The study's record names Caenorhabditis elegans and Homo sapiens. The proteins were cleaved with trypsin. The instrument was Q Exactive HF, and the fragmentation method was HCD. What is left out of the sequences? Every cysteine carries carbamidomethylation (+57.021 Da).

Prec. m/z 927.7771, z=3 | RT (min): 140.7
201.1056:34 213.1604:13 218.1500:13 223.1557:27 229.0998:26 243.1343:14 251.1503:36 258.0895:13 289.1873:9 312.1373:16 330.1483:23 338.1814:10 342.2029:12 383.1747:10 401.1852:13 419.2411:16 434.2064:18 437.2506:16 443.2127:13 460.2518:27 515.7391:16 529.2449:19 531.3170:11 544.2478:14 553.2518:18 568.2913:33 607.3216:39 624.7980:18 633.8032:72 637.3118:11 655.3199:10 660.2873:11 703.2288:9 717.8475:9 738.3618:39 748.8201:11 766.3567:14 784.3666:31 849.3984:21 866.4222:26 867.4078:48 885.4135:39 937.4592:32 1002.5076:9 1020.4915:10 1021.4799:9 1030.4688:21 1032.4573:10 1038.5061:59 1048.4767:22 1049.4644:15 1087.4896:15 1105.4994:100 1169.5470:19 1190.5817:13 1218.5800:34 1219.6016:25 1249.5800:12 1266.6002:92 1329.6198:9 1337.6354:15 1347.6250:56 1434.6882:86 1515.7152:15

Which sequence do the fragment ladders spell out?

Taking the precursor at m/z 927.7771 with its charge of 3+, we get a neutral mass of 2780.309 Da.

The y series goes from the C-terminus, and its starting value is water plus a proton (19.018):
y2 218.1500: +199.1322 = a gap, perhaps A + K
y3 289.1873: +71.0373 = A
y5 460.2518: +171.0645 = a gap, perhaps G + N
y6 607.3216: +147.0698 = F
y7 738.3618: +131.0402 = M
y8 866.4222: +128.0604 = Q
y9 937.4592: +71.0370 = A
y10 1038.5061: +101.0469 = T
y11 1169.5470: +131.0409 = M
y12 1266.6002: +97.0532 = P
y13 1337.6354: +71.0352 = A
y14 1434.6882: +97.0528 = P
Last y ion to whole peptide (MH+): 1346.63 = unidentified residues

b ladder (N-terminus first), start = proton (1.007):
b2 251.1503: +250.1430 = a gap, perhaps H + L/I
b3 338.1814: +87.0311 = S
b4 437.2506: +99.0692 = V
b5 568.2913: +131.0407 = M
b6 655.3199: +87.0286 = S
b7 784.3666: +129.0467 = E
b8 885.4135: +101.0469 = T
b9 1048.4767: +163.0632 = Y
b10 1105.4994: +57.0227 = G
b11 1218.5800: +113.0806 = L/I
b12 1347.6250: +129.0450 = E
b14 1515.7152: +168.0902 = a gap, perhaps A + P

So far the sequence reads <gap 250.1430>SVMSETYGLEPAPMTAQMF<gap 171.0645>A<gap 199.1322>, with masses in place of the unread parts. L = Leu or Ile.

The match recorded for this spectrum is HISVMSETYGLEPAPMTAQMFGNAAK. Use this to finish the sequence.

HI weighs 250.143, for the gap of 250.1430.
GN weighs 171.064, for the gap of 171.0645.
AK weighs 199.132, for the gap of 199.1322.
The peptide's calculated mass is 2780.297 Da.

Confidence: 99%
Peak labels: 1105.4994 [b10]; 1266.6002 [y12]; 1434.6882 [y14]; 633.8032 [y12++]; 1038.5061 [y10]; 1347.6250 [b12]; 607.3216 [y6]; 885.4135 [b8]; 738.3618 [y7]; 251.1503 [b2]; 201.1056 [int(PM-CO)]; 1218.5800 [b11]; 568.2913 [b5]; 937.4592 [y9]; 784.3666 [b7]; 223.1557 [a2]; 460.2518 [y5]; 229.0998 [int(PM)]; 866.4222 [y8]; 330.1483 [int(PMT)]; 1048.4767 [b9]; 849.3984 [y8-NH3]; 1030.4688 [b9-H2O]; 1169.5470 [y11]; 529.2449 [int(PMTAQ)]; 624.7980 [y12-H2O++]; 434.2064 [b8-H2O++]; 553.2518 [b10++]; 312.1373 [int(PMT-H2O)]; 437.2506 [b4]; 515.7391 [b9-H2O++]; 419.2411 [b4-H2O]; 1515.7152 [b14]; 1087.4896 [b10-H2O]; 1337.6354 [y13]; 243.1343 [int(LE)]; 544.2478 [b10-H2O++]; 766.3567 [b7-H2O]; 401.1852 [int(APMT)]; 218.1500 [y2]; 443.2127 [b8++]; 1190.5817 [a11]; 1249.5800 [y12-NH3]; 660.2873 [int(PMTAQM)]; 637.3118 [b6-H2O]; 338.1814 [b3]; 1020.4915 [y10-H2O]; 655.3199 [b6]; 1329.6198 [b12-H2O]; 717.8475 [y14++]; 1021.4799 [y10-NH3]; 289.1873 [y3]